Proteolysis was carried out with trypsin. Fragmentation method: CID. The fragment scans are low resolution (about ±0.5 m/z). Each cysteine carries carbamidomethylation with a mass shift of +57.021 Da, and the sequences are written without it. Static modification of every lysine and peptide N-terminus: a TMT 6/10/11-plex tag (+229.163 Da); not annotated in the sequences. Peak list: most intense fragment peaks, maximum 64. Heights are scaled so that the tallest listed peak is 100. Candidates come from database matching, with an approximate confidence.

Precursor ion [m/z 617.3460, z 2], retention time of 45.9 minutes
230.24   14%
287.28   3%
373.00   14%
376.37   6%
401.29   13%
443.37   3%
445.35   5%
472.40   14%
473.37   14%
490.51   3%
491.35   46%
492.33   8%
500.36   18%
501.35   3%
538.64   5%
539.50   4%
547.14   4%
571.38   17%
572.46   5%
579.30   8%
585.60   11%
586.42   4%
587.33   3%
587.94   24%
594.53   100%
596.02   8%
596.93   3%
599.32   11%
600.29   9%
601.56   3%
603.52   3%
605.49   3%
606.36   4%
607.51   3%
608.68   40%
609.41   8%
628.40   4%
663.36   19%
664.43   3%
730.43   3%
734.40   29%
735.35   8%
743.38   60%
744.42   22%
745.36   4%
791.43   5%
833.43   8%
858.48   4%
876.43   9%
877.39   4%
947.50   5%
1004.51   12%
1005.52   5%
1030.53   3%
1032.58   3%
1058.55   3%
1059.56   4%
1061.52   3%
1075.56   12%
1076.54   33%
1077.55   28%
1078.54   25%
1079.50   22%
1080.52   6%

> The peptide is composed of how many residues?
It has 8 residues.

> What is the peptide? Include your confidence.
GNVAGDS(fo)K
Certainty: strong

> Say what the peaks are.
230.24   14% ?
287.28   3% b1
373.00   14% ?
376.37   6% y1
401.29   13% b2
443.37   3% ?
445.35   5% ?
472.40   14% a3
473.37   14% ?
490.51   3% ?
491.35   46% y2
492.33   8% y2 iso1
500.36   18% b3
501.35   3% b3 iso1
538.64   5% ?
539.50   4% ?
547.14   4% ?
571.38   17% b4
572.46   5% b4 iso1
579.30   8% ?
585.60   11% ?
586.42   4% ?
587.33   3% ?
587.94   24% ?
594.53   100% ?
596.02   8% ?
596.93   3% ?
599.32   11% ?
600.29   9% ?
601.56   3% ?
603.52   3% ?
605.49   3% ?
606.36   4% y3
607.51   3% ?
608.68   40% precursor-H2O(2+)
609.41   8% ?
628.40   4% b5
663.36   19% y4
664.43   3% y4 iso1
730.43   3% ?
734.40   29% y5
735.35   8% y5 iso1
743.38   60% b6
744.42   22% b6 iso1
745.36   4% ?
791.43   5% ?
833.43   8% y6
858.48   4% b7
876.43   9% ?
877.39   4% ?
947.50   5% y7
1004.51   12% ?
1005.52   5% ?
1030.53   3% ?
1032.58   3% ?
1058.55   3% ?
1059.56   4% ?
1061.52   3% ?
1075.56   12% ?
1076.54   33% ?
1077.55   28% ?
1078.54   25% ?
1079.50   22% ?
1080.52   6% ?

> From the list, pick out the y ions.
y1, y2, y3, y4, y5, y6 and y7.

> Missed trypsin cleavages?
There are none.